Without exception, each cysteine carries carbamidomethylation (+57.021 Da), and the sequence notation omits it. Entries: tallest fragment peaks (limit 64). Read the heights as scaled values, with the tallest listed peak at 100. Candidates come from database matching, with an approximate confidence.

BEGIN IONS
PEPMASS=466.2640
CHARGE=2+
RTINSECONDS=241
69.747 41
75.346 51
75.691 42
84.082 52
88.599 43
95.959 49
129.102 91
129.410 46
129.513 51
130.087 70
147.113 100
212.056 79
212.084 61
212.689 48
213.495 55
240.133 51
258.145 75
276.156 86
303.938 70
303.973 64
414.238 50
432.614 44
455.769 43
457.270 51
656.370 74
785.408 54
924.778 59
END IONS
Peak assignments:
129.102	y1-H2O
130.087	y1-NH3
147.113	y1
240.133	b2-H2O
258.145	b2
276.156	y2
414.238	y3-H2O
656.370	b5
785.408	b6
Leading candidate: EKIEREK (45%); or something else (55%)

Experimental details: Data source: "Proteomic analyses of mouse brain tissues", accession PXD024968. Source species: Mus musculus. enzyme=trypsin. Spectra were acquired by HCD fragmentation; the instrument was Q Exactive HF.